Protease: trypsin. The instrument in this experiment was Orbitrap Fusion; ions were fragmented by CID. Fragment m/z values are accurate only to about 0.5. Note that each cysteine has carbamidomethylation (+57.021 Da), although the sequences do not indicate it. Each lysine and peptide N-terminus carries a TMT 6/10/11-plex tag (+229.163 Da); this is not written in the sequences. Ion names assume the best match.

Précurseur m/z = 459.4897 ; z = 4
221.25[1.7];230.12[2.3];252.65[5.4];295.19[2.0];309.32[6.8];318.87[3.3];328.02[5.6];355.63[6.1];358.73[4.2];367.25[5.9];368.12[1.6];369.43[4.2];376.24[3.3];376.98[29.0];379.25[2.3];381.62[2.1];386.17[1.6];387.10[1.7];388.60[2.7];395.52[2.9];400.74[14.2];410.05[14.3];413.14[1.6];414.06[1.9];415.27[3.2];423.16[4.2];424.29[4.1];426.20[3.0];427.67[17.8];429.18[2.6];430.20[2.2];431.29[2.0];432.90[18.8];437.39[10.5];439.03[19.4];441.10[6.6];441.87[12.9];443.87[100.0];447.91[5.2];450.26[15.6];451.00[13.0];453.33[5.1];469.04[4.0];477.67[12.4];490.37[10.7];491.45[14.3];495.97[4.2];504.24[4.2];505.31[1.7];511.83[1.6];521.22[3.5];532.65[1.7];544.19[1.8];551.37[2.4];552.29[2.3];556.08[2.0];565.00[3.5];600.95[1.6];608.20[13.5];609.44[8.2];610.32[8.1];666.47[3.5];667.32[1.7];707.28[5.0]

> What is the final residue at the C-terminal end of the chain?
That is arginine (R).

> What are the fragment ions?
y3+ = 450.26 | y4+ = 521.22 | y5+ = 608.20 | y6+ = 707.28 | y7++ = 427.67 | y11++ = 666.47 | y12+++ = 490.37 | b1+ = 367.25 | b6++ = 491.45 | b7+++ = 376.98 | b8+++ = 410.05 | b1+ isotope = 368.12

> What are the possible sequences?
HHLVQHM[+15.9949]VSAM[+15.9949]QR, probability 99%

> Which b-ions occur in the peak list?
b1, b6, b7 and b8.

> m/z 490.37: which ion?
Ion y12+++ is the peak at m/z 490.37: the last 12 residues (HLVQHMVSAMQR), charge 3+.

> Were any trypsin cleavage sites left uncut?
There are none.